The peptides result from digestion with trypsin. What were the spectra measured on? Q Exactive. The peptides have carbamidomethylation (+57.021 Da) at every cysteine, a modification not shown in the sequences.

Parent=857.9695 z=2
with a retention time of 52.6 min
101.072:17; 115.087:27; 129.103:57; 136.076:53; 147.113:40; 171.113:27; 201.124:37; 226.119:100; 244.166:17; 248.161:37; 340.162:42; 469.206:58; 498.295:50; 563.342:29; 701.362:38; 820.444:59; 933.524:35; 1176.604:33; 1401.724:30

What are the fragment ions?
y(1) +K at 147.113, y(2) +T at 248.161, y(5) +TTL at 563.342, y(8) +AAD at 820.444, y(9) +I at 933.524, y(11) +NE at 1176.604, y(13) +PQ at 1401.724, y(13)++ at 701.362, b(2) +LS at 201.124, y(1)-H2O at 129.103, internal-PQ at 226.119, internal-PQN at 340.162, internal-PQNE at 469.206, immonium Q at 101.072

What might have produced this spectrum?
LSLPQNEIAADTTLTK 99%